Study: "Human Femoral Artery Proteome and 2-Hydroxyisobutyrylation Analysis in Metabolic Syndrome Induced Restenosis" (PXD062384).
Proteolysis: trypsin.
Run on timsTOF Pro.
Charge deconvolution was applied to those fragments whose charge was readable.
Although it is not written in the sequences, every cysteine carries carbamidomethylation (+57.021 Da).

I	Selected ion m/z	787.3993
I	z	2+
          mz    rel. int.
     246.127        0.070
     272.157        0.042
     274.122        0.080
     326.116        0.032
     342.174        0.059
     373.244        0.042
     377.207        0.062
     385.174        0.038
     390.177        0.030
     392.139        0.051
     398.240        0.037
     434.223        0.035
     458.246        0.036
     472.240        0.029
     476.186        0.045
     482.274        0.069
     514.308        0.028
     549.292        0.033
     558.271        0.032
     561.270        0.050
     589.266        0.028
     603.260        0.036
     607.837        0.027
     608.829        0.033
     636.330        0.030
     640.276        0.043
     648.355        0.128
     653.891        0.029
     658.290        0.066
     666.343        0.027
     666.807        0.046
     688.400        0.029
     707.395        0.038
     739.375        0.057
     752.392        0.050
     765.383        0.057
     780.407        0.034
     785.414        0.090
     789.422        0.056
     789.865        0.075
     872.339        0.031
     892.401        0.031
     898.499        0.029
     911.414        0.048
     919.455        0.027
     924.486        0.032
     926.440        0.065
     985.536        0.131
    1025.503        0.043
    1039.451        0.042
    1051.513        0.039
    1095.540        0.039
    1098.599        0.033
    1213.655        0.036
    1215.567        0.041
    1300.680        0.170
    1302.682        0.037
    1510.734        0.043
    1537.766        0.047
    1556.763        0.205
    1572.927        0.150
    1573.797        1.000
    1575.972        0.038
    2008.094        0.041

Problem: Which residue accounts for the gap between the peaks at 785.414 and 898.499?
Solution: It works out to 113.085, which fits leucine or isoleucine (L/I) (residue mass 113.084).

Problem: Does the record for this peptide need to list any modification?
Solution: No, there is none to report.

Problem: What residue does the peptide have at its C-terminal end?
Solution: Lysine (K)

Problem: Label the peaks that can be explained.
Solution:
377.207 → y3
549.292 → y5
648.355 → y6
785.414 → y7
898.499 → y8
985.536 → y9
1098.599 → y10
1213.655 → y11
1300.680 → y12
707.395 → y13^2
274.122 → b2
476.186 → b4
589.266 → b5
926.440 → b8
1025.503 → b9
658.290 → b6-H2O
246.127 → a2
561.270 → a5
1573.797 → precursor

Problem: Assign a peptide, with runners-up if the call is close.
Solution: {"CISDLSLHVATTEK": "99%"}

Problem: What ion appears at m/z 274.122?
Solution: Peak m/z 274.122 -> b2: the first 2 residues (CI), charge 1+.

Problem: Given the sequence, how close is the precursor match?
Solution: The calculated value is m/z 787.3982, and the resulting error is +1.5 ppm.